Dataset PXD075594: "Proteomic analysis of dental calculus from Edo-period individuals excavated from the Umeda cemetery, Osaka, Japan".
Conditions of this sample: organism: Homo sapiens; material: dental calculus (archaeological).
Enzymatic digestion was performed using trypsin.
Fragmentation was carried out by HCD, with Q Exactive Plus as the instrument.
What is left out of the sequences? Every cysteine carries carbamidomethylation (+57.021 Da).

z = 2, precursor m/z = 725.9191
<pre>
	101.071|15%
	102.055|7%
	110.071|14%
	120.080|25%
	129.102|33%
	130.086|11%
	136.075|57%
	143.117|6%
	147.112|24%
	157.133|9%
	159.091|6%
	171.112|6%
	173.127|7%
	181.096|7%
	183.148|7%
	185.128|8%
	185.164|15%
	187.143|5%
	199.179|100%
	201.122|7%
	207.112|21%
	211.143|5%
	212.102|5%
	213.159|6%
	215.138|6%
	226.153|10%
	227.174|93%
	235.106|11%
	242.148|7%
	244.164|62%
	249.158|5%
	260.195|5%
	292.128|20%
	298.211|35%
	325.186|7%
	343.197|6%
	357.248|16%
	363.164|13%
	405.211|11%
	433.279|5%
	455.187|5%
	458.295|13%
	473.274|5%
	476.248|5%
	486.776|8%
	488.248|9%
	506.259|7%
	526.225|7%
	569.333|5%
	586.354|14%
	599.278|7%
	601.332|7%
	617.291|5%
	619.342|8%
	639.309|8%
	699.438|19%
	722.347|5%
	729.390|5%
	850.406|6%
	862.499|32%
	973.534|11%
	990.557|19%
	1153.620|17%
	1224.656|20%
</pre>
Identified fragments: 147.112: y1, 244.164: y2, 357.248: y3, 458.295: y4, 586.354: y5, 699.438: y6, 862.499: y7, 990.557: y8, 1153.620: y9, 1224.656: y10, 227.174: b2, 298.211: b3, 129.102: y1-H2O, 130.086: y1-NH3, 226.153: y2-H2O, 973.534: y8-NH3, 486.776: y8-H2O 2+, 199.179: a2, 157.133: int. LA-CO, 183.148: int. LP-CO, 185.128: int. LA, 187.143: int. TL-CO, 207.112: int. AY-CO, 211.143: int. LP, 215.138: int. TL, 235.106: int. AY, 242.148: int. LQ, 292.128: int. YQ, 325.186: int. LQT-H2O, 343.197: int. LQT, 363.164: int. AYQ, 405.211: int. QYL, 455.187: int. YQY, 476.248: int. LAYQ, 506.259: int. YLQT, 526.225: int. AYQY, 101.071: immonium Q, 136.075: immonium Y
Best match: LLAYQYLQTLPK (firm)
Calculated mass: 1449.8232 Da
Mass error: +0.3 ppm
Cleavages seen: 10 of 11
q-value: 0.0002
Precursor neutral mass: 1449.824 Da